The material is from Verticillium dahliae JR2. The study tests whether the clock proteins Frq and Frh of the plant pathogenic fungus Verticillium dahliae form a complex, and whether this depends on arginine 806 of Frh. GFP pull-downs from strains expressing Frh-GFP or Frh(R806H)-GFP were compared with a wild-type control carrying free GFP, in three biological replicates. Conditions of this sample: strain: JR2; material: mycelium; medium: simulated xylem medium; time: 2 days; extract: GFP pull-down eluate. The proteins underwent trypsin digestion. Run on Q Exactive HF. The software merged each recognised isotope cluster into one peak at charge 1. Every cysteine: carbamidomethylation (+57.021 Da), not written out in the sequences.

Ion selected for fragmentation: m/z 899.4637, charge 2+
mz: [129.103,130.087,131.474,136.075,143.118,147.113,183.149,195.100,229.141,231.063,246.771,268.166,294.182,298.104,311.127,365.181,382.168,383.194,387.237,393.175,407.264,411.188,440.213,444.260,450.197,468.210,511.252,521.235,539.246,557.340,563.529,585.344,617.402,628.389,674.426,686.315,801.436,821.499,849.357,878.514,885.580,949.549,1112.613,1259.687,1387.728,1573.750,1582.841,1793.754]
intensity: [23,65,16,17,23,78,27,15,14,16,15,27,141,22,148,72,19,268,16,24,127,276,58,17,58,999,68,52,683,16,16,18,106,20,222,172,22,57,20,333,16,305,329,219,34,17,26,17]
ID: [-17.0265]-QEGLGAFYAGFGPILFK
How sure: firm
PTMs: cyclisation to pyroglutamate on the N-terminus; Monoisotopic mass: 1796.9138 Da; Intensity explained: 88%; Taxon: Verticillium dahliae
Fragment annotation: 129.103 -> y1-H2O, 130.087 -> y1-NH3, 136.075 -> imm. Y, 147.113 -> y1, 268.166 -> int. GPI, 294.182 -> y2, 298.104 -> b3, 383.194 -> a4, 393.175 -> b4-H2O, 407.264 -> y3, 411.188 -> b4, 440.213 -> a5, 450.197 -> b5-H2O, 468.210 -> b5, 511.252 -> a6, 521.235 -> b6-H2O, 539.246 -> b6, 617.402 -> y5, 674.426 -> y6, 686.315 -> b7, 821.499 -> y7, 878.514 -> y8, 949.549 -> y9, 1112.613 -> y10, 1259.687 -> y11